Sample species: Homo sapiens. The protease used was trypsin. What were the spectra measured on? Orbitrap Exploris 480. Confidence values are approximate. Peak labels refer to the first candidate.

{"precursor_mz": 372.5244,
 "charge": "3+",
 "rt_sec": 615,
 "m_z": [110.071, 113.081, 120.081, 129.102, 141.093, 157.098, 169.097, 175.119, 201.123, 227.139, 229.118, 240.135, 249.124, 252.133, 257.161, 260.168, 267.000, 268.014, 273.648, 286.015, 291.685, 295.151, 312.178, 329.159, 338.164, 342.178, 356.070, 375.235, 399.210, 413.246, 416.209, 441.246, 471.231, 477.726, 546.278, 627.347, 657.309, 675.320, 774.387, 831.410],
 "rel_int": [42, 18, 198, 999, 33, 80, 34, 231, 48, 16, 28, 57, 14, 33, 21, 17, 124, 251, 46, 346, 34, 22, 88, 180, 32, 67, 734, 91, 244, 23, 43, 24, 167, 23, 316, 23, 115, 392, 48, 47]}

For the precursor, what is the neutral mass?
By the relation M = (m/z − 1.00728) × 3, M is 1114.551 Da.

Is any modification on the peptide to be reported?
Yes. Modification entry: carbamidomethylation on the N-terminus.

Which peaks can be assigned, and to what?
110.071 = Imm-H | 120.081 = Imm-F | 129.102 = a1+ | 157.098 = b1+ | 175.119 = y1+ | 201.123 = int. VE-CO | 229.118 = int. VE | 257.161 = a2+ | 295.151 = y2-NH3+ | 312.178 = y2+ | 329.159 = y5-H2O++ | 338.164 = y5++ | 342.178 = b3+ | 399.210 = y3+ | 416.209 = y7++ | 441.246 = b4+ | 471.231 = b8++ | 546.278 = y4+ | 657.309 = y5-H2O+ | 675.320 = y5+ | 774.387 = y6+ | 831.410 = y7+

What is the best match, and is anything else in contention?
(cam)-VQGVEFSHR - fairly confident

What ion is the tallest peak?
The ion at m/z 129.102 is a1+, corresponding to the first residue (V), charge 1+, minus CO.